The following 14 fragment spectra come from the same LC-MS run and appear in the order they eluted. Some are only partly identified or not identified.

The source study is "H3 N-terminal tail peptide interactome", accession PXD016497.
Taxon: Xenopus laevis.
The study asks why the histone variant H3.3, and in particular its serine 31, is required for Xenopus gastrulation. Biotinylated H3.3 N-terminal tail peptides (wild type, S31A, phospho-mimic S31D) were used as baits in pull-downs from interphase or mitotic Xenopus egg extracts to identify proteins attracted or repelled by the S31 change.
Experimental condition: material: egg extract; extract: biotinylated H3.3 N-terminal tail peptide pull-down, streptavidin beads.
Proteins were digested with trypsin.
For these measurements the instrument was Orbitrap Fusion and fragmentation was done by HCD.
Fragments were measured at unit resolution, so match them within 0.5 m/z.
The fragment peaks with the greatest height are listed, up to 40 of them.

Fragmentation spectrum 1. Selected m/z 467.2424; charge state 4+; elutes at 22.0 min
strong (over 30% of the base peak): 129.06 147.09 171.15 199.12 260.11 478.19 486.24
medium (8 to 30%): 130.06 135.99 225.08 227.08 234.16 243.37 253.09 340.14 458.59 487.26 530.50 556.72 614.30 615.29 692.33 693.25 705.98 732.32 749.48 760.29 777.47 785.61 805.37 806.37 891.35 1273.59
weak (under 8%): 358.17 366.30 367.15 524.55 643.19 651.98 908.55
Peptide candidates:
1. VVVASHDSYMYKPELK, 0.99
Molecular formula: C85H132N20O25S; Observed mass: 1864.940 Da; Residues the ladder does not order: V3-A4, D7-S8, P13-E14
Fragment matches:
171.15	a2
129.06	y1-H2O
486.24	y4
260.11	y2
147.09	y1
199.12	b2
135.99	Y immonium
487.26	y4 isotope
777.47	y6
705.98	y11^2
556.72	y14^3
614.30	y5
1273.59	y10
749.48	y12^2
891.35	y7-NH3
908.55	y7
358.17	y8^3

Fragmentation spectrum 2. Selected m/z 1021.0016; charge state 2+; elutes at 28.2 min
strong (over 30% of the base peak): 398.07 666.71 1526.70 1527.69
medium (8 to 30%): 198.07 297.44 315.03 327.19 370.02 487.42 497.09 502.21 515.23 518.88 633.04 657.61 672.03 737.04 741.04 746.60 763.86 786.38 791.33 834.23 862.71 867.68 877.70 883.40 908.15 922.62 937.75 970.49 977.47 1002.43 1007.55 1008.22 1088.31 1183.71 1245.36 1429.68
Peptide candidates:
1. AENTVPTQASQQPLTDNAR, 0.60
Observed mass: 2039.989 Da
Fragment matches:
1526.70	y14
1527.69	y14 isotope
398.07	b4-H2O
786.38	y7
763.86	y14^2
497.09	b5-H2O
515.23	b5
315.03	b3
1429.68	y13

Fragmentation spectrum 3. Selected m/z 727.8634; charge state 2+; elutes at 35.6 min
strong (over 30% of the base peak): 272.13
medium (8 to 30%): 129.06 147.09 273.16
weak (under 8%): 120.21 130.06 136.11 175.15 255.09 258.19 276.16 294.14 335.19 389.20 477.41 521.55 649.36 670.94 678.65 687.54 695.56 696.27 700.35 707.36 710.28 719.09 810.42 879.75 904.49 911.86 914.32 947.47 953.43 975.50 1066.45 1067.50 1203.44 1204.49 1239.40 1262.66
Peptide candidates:
1. KSFNDDVM(ox)LIEK, 0.99
Molecular formula: C63H103N15O22S; Observed mass: 1453.712 Da; Residues the ladder does not order: K1-D6
Fragment matches:
129.06	y1-H2O
147.09	y1
276.16	y2
335.19	a3
258.19	y2-H2O
389.20	y3
953.43	b8
120.21	F immonium
707.36	b6
1066.45	b9
649.36	y5

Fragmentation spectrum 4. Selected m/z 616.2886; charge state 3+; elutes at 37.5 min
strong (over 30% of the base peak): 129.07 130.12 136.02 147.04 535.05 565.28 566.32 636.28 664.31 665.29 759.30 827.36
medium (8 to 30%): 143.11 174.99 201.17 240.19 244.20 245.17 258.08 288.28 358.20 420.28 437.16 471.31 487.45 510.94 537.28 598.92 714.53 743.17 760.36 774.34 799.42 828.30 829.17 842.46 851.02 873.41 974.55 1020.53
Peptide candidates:
1. RGFGFVYFNSHDSADK, 0.99
Molecular formula: C84H115N23O25; Observed mass: 1845.844 Da; Residues the ladder does not order: R1-F5, S10-H11, S13-D15
Fragment matches:
129.07	a1 or y1-H2O
136.02	Y immonium
664.31	b6
565.28	b5
827.36	b7
147.04	y1
636.28	a6
665.29	b6 isotope
759.30	y7
535.05	y5
873.41	y8
828.30	b7 isotope
537.28	a5
799.42	a7
851.02	b15^2
510.94	y9^2
760.36	y7 isotope
420.28	y4
1020.53	y9
437.16	y8^2
714.53	b12^2
974.55	b8

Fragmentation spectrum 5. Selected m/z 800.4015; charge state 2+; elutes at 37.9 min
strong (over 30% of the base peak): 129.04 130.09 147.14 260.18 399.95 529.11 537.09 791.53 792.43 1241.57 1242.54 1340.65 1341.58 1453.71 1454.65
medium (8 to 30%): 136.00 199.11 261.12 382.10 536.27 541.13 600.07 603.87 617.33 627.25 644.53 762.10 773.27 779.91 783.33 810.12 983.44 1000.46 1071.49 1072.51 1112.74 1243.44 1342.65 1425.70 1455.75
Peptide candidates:
1. (pyro)-QSNSEANLREEVLK, 0.99
Molecular formula: C66H110N20O26; Observed mass: 1598.788 Da; Residues the ladder does not order: Q1-S2, S4-E5, N7-L8
Fragment matches:
147.14	y1
260.18	y2
129.04	y1-H2O
1241.57	b11
791.53	parent-H2O^2
1453.71	b13
1340.65	b12
1454.65	b13 isotope
529.11	b5
773.27	y6
199.11	b2
644.53	y11^2
536.27	y9^2
1071.49	y9
617.33	y5
983.44	b9
382.10	b4-H2O
1000.46	y8
1425.70	a13

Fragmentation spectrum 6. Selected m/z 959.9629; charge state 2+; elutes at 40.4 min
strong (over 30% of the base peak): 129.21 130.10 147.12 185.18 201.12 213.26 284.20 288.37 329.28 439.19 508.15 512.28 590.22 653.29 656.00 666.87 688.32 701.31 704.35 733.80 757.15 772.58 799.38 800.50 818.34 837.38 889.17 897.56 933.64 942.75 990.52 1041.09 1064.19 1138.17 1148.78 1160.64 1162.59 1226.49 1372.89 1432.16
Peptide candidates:
1. LVAESQECQNLNDQLSK, 0.90
Molecular formula: C78H131N23O31S; Observed mass: 1917.911 Da; Residues the ladder does not order: L1-V2, E4-E7, C8-L11, D13-S16
Fragment matches:
213.26	b2
185.18	a2
147.12	y1
284.20	b3
818.34	y14^2
704.35	y6
590.22	y5
1162.59	y10

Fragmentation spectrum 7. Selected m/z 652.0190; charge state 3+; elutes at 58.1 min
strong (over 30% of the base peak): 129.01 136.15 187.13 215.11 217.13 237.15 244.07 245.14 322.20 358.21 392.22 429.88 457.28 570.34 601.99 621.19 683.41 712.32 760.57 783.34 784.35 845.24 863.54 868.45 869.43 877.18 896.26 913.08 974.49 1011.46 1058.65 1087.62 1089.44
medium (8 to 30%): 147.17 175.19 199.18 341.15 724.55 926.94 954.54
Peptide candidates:
1. RLQEANAIDMEIIVNPK, 0.99
Molecular formula: C84H144N24O27S; Observed mass: 1953.035 Da; Residues the ladder does not order: R1-N6, M10-E11
Fragment matches:
783.34	b7
1011.46	b9
129.01	y1-H2O or a1
244.07	y2
1058.65	y9
712.32	b6
570.34	y5
683.41	y6
392.22	b7^2
358.21	y3
457.28	y4
341.15	y3-NH3
147.17	y1

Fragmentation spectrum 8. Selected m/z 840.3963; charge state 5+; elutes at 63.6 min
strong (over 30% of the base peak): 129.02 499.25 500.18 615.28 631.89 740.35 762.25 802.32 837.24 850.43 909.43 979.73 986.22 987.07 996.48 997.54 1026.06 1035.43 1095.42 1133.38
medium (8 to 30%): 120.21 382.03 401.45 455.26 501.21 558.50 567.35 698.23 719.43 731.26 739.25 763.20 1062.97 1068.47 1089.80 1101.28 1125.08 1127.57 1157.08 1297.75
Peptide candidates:
1. KEENTEAPPHELTEEEKQQILHSEEFVSFFDHSTR, 0.90
Molecular formula: C183H273N49O65; Observed mass: 4196.945 Da; Residues the ladder does not order: K1-E6, P8-H10, L12-T13, E14-E25, V27-S28, D31-R35
Fragment matches:
762.25	y6
1133.38	b10
631.89	b11^2
802.32	b7
1095.42	y9
979.73	y24^3
1035.43	b26^3
909.43	y7
615.28	y5
986.22	b25^3
763.20	y6 isotope
731.26	b6
455.26	y7^2
739.25	b13^2
120.21	F immonium
1068.47	y26^3 or b27^3
567.35	b10^2
401.45	b7^2
382.03	y6^2

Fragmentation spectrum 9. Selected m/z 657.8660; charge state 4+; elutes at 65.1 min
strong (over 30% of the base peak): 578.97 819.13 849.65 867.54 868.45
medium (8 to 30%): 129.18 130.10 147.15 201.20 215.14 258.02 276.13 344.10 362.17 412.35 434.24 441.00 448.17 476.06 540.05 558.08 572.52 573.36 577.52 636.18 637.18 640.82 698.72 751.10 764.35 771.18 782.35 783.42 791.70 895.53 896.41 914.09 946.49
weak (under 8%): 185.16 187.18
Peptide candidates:
1. IEGRPGATLPPMDFSILETKLKSK, 0.90
Molecular formula: C118H198N30O35S; Observed mass: 2627.435 Da; Residues the ladder does not order: I1-T8, P11-I16, L17-L21, K22-S23
Fragment matches:
867.54	y15^2
578.97	y15^3
819.13	y14^2
895.53	b9
782.35	b8
129.18	y1-H2O
147.15	y1
896.41	b9 isotope
946.49	y8
215.14	a2
764.35	b8-H2O
362.17	y3
448.17	b9^2

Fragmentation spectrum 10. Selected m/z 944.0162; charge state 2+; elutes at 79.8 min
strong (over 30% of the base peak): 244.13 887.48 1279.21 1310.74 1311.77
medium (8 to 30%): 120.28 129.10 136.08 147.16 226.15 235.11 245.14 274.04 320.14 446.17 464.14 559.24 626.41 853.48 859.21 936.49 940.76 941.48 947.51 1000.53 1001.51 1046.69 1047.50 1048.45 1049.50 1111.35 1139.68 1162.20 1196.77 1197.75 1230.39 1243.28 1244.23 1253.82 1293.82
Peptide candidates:
1. GSFGDIGGPVITTQVTIPK, 0.90
Molecular formula: C85H139N21O27; Observed mass: 1886.018 Da; Residues the ladder does not order: G1-D5, P9-I11, T12-I17
Fragment matches:
244.13	y2
1310.74	y13
1311.77	y13 isotope
887.48	y8
1196.77	y11
129.10	y1-H2O
147.16	y1
1293.82	y13-NH3
446.17	b5-H2O
1197.75	y11 isotope
464.14	b5
1000.53	b11 or y9
1253.82	y12
274.04	b3-H2O
226.15	y2-H2O
559.24	b6-H2O

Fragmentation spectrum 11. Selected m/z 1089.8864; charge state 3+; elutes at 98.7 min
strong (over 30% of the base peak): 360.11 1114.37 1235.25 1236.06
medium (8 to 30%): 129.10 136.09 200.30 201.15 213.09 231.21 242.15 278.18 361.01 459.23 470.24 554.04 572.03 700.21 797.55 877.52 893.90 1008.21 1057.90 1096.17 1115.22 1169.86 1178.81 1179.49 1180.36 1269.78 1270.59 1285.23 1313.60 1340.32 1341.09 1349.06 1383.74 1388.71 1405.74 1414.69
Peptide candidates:
1. TEEVIQVIEPDSSTVASVAHLEEITENVTK, 0.90
Molecular formula: C140H231N35O54; Observed mass: 3266.637 Da; Residues the ladder does not order: T1-E3, P10-D11, S12-V18, A19-K30
Fragment matches:
1114.37	y21^2
1235.25	y23^2
360.11	b3
1178.81	y22^2
459.23	b4
1383.74	y12
129.10	y1-H2O
1349.06	y25^2
700.21	b6
213.09	b2-H2O
1008.21	y19^2

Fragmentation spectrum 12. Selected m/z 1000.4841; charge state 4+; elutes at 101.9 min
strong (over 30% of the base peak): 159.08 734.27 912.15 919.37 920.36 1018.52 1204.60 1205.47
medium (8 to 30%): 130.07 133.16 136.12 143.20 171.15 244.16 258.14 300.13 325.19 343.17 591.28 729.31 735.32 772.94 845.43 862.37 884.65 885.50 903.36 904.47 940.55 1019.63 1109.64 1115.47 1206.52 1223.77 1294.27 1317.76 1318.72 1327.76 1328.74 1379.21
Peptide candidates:
1. AVEVDNTASNLNSNDAFVLTTPSASYLWVGQGSTNVEK, 0.90
Molecular formula: C173H268N46O63; Observed mass: 3997.907 Da; Residues the ladder does not order: A1-V2, V4-T7, A8-D15, A16-T21, P22-Y26, G32-K38
Fragment matches:
919.37	y9
920.36	y9 isotope
1204.60	y11
1018.52	y10
912.15	y17^2
734.27	y7
159.08	W immonium
1205.47	y11 isotope
1019.63	y10 isotope
300.13	b3
136.12	Y immonium
143.20	a2
258.14	y2-H2O
171.15	b2
772.94	b15^2
735.32	y7 isotope
729.31	b7
1317.76	y12
862.37	y8
845.43	y8-NH3
130.07	y1-NH3

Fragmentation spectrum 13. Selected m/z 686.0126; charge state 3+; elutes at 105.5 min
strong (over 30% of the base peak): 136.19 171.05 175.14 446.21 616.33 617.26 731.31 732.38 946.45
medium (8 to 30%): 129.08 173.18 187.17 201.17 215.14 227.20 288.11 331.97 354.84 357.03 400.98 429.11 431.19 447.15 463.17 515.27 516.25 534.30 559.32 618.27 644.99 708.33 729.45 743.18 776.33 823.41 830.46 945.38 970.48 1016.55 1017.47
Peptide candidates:
1. ISFDLAEYTADVDGLGTLR, 0.98
Molecular formula: C91H142N22O32; Observed mass: 2055.016 Da; Residues the ladder does not order: I1-S2, F3-D4, L5-E7, Y8-T9, G16-T17
Fragment matches:
731.31	y7
446.21	y4
616.33	y6
136.19	Y immonium
732.38	y7 isotope
175.14	y1
830.46	y8
945.38	y9
201.17	b2
429.11	y4-NH3
447.15	y4 isotope
288.11	y2
559.32	y5
173.18	a2
463.17	b4
1016.55	y10
776.33	b7

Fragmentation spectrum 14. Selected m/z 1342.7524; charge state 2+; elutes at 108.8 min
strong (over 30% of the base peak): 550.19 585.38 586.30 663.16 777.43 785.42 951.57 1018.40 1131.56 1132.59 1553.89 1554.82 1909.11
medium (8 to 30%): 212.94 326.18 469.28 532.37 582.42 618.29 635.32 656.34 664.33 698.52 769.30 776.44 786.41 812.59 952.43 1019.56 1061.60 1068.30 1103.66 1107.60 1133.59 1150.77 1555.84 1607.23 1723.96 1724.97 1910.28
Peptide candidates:
1. ADEAYLIGKGLPPVQAYLSIPDIIK, 0.90
Molecular formula: C126H202N28O36; Observed mass: 2683.490 Da; Residues the ladder does not order: A1-Y5, G8-K9, P12-A16, Y17-L18, P21-K25
Fragment matches:
585.38	y5
1553.89	y14
1554.82	y14 isotope
1131.56	b11
663.16	b6
586.30	y5 isotope
1018.40	b10
777.43	y14^2
1909.11	y18
550.19	b5
785.42	y7
1724.97	y16 isotope
664.33	b6 isotope
776.44	b7
1723.96	y16
812.59	b16^2
1103.66	a11
1061.60	y9
1019.56	b10 isotope
1068.30	y20^2
635.32	a6
698.52	y6
1910.28	y18 isotope